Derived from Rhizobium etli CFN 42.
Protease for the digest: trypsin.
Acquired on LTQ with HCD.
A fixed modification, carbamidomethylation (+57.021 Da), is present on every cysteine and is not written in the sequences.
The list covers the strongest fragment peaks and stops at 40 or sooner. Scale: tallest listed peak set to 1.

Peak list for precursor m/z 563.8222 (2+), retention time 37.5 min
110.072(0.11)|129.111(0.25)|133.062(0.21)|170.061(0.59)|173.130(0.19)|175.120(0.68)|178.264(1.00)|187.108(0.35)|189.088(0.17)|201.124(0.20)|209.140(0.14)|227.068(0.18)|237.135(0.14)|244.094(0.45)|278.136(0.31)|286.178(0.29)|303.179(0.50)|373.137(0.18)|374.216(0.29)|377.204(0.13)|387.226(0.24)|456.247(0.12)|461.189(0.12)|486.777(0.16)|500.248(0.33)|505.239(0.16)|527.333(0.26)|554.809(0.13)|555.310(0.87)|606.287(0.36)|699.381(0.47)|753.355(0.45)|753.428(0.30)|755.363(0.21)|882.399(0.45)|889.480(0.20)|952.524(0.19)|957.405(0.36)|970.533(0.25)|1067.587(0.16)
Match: RVSALPEAQR 99%
Mods: none; Elemental formula: C47H83N17O15; From protein: RNA polymerase sigma factor protein (Sigma-24) (rpoE1, Q2KC76); Position in protein: 152-161; Protein's organism: Rhizobium etli; Order taken from the database: V2-L5, P6-E7
Peaks accounted for:
110.072(0.11) (?)|129.111(0.25) (?)|133.062(0.21) (?)|170.061(0.59) (?)|173.130(0.19) (?)|175.120(0.68) (y1)|178.264(1.00) (?)|187.108(0.35) (?)|189.088(0.17) (?)|201.124(0.20) (?)|209.140(0.14) (?)|227.068(0.18) (?)|237.135(0.14) (?)|244.094(0.45) (?)|278.136(0.31) (?)|286.178(0.29) (?)|303.179(0.50) (y2)|373.137(0.18) (?)|374.216(0.29) (y3)|377.204(0.13) (?)|387.226(0.24) (?)|456.247(0.12) (?)|461.189(0.12) (?)|486.777(0.16) (?)|500.248(0.33) (?)|505.239(0.16) (?)|527.333(0.26) (b5)|554.809(0.13) (?)|555.310(0.87) (parent-NH3++)|606.287(0.36) (?)|699.381(0.47) (?)|753.355(0.45) (?)|753.428(0.30) (b7)|755.363(0.21) (?)|882.399(0.45) (?)|889.480(0.20) (?)|952.524(0.19) (b9)|957.405(0.36) (?)|970.533(0.25) (y9)|1067.587(0.16) (?)
Likely co-fragmented peptide: DQEFTSDQR/2 at m/z 563.25, with b2 = 244.094, b3 = 373.137, y4 = 505.239, y5 = 606.287, y6 = 753.355, y7 = 882.399